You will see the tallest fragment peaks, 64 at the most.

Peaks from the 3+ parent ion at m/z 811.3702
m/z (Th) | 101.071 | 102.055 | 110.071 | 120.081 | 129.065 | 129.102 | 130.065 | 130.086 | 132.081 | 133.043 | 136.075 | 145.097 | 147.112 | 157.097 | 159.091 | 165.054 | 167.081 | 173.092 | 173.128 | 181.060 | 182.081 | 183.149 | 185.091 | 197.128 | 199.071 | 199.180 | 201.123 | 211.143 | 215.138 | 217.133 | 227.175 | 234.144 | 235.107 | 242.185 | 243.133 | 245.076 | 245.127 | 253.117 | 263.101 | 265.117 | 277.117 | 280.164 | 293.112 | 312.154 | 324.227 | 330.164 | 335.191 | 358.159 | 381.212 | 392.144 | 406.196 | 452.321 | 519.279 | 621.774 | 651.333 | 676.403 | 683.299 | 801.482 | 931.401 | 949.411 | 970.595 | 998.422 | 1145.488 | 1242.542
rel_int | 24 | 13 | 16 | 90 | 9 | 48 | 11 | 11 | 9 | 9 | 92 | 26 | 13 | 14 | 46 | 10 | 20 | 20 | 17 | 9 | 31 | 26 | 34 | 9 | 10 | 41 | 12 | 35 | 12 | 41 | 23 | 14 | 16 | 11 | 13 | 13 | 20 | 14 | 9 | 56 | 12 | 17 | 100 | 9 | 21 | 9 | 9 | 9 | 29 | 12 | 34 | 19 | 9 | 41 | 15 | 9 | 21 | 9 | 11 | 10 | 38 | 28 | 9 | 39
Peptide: LLEDFEDSLQPFWEC(+57.02)STTSK
Reliability: high, 90%
Formula: C108H158N24O38S
Calculated mass: 2431.0890 Da
Error: -0.1 ppm
Share of listed intensity explained: 35%
Bonds covered: 9 of 19
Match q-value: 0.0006
Taxon: Brugia malayi
Residues the ladder does not order: E3-S8, L9-Q10, W13-E14, C15-T17
Peak labels: immonium Q at 101.071 | immonium E at 102.055 | immonium F at 120.081 | y1-H2O+ at 129.102 | y1-NH3+ at 130.086 | immonium C(cam) at 133.043 | y1+ at 147.112 | immonium W at 159.091 | a2+ at 199.180 | b2+ at 227.175 | y2+ at 234.144 | y3+ at 335.191 | int(LED) at 358.159 | int(EDF) at 392.144 | y10++ at 621.774 | y6+ at 683.299 | b8-H2O+ at 931.401 | b8+ at 949.411 | y8+ at 998.422 | y9+ at 1145.488 | y10+ at 1242.542

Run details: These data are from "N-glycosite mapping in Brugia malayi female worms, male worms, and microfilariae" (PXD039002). Taxon: Brugia malayi. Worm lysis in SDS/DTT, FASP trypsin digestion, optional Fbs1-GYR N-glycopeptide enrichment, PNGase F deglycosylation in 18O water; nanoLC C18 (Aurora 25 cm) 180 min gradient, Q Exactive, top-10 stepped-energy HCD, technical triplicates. Sample details: material: microfilariae; time: microfilariae; treatment: PNGase F deglycosylation in 18O water; extract: total tryptic peptides (no enrichment). Protease used: trypsin. Spectra were recorded on Q Exactive using HCD fragmentation.